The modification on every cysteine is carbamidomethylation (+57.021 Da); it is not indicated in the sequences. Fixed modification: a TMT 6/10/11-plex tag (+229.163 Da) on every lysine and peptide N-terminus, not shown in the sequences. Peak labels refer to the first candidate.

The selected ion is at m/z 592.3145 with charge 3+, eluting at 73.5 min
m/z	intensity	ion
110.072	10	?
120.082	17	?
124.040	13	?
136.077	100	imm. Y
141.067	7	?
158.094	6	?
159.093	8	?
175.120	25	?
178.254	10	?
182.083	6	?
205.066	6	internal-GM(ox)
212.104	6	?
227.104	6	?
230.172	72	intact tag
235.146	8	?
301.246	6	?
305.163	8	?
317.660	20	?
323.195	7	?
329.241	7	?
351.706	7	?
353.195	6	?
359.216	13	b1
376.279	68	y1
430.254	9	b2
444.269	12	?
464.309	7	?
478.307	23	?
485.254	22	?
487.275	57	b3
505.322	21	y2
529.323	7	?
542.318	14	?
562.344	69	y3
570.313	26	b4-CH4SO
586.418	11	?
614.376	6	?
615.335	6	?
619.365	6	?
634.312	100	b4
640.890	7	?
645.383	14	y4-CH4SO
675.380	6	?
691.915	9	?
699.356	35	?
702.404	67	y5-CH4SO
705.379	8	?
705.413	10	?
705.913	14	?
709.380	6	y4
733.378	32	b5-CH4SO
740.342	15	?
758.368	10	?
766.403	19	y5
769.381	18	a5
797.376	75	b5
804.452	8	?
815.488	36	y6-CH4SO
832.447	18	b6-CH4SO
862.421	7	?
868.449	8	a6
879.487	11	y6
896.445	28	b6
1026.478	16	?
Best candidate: EAGM(ox)YVIGM(ox)GEK, high, 99%
Elemental formula: C71[13C]8H129N15[15N]2O24S2
Calculated mass: 1773.9047 Da
Bond coverage: 11 of 11
From protein: HTH OST-type domain-containing protein (Dhaf_2652, B8FW66)
Protein positions: 113-124
Species: Desulfitobacterium hafniense
Order taken from the database: none

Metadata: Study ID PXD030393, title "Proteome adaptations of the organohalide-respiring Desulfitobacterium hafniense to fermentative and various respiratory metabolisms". The sample comes from Desulfitobacterium hafniense DCB-2. Conditions of this sample: strain: DCB-2; material: cells; extract: OFF-Gel peptide fraction; fraction: 01. The protease here was trypsin. How were the spectra acquired? On Orbitrap Fusion Lumos, using HCD.